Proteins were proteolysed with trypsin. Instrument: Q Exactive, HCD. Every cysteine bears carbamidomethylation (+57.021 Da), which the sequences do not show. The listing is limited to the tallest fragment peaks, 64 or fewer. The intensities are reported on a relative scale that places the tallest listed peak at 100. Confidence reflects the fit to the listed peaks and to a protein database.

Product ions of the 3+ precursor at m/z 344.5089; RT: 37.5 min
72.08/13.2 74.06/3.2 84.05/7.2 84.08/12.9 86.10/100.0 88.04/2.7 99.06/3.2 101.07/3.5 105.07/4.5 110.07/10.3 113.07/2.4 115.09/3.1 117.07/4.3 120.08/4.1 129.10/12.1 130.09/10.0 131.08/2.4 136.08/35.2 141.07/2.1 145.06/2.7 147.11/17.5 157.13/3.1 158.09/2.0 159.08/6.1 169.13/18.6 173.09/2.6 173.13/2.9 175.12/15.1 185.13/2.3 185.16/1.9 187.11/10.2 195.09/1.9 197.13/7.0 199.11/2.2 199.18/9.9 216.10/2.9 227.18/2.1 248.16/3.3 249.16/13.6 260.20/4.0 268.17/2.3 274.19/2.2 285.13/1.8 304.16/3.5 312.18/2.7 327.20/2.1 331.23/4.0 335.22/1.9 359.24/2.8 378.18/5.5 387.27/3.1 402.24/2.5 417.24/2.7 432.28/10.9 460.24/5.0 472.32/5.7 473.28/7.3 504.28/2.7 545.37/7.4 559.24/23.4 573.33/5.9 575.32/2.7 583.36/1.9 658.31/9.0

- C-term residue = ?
  Arginine [R].

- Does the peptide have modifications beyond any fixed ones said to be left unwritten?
  The answer is no.

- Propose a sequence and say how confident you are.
  1. LYPVSCHR (prob. 99%)

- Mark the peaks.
  175.12: y1, 312.18: y2, 559.24: y4, 658.31: y5, 378.18: y6^2, 473.28: b4, 158.09: y1-NH3, 249.16: a2, 169.13: internal-PV-CO, 187.11: internal-VS, 197.13: internal-PV, 72.08: imm V, 86.10: imm L/I, 110.07: imm H, 136.08: imm Y

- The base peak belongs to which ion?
  At m/z 86.10 the ion is imm L/I, which denotes the immonium ion of leucine or isoleucine.

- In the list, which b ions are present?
  b4.

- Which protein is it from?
  Lactadherin (Mfge8, P21956), residues 285 to 292.

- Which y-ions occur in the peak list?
  y1, y2, y4, y5 and y6.